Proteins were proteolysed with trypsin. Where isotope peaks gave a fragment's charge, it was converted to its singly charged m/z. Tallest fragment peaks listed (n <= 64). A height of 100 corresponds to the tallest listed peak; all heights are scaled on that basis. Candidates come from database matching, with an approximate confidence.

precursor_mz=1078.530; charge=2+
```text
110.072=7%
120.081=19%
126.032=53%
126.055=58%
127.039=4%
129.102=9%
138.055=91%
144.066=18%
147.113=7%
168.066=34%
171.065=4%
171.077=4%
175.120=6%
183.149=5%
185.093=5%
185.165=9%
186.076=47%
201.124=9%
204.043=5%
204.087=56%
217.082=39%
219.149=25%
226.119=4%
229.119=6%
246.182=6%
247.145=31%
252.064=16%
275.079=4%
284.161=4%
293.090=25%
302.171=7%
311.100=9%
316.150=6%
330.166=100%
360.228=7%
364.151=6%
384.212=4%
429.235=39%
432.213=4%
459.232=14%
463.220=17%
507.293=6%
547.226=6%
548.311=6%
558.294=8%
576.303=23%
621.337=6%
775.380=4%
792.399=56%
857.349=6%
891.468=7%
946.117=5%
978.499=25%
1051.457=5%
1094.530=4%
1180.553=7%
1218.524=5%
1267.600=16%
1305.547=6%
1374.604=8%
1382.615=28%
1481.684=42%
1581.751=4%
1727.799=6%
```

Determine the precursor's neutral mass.
Neutral mass: 2155.045 Da; formula: (m/z − 1.00728) × 2.

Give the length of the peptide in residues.
Number of residues: 20.

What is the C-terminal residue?
Lysine, symbol K.

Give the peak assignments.
y1 at 147.113 | y2 at 246.182 | y4 at 507.293 | y5 at 621.337 | y7 at 792.399 | y8 at 891.468 | y9 at 978.499 | y11 at 1180.553 | y12 at 1267.600 | y13 at 1382.615 | y14 at 1481.684 | b2 at 217.082 | b3 at 330.166 | b4 at 429.235 | b5 at 576.303 | y1-H2O at 129.102 | y7-NH3 at 775.380 | b5-H2O at 558.294 | a3 at 302.171 | a5 at 548.311 | DL-CO internal at 201.124 | VF-CO internal at 219.149 | DL internal at 229.119 | VF internal at 247.145 | LVF internal at 360.228 | imm(F) at 120.081

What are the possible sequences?
TDLVFVVDSSDSVGNNNFVK (0.99)

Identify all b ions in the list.
b2, b3, b4 and b5.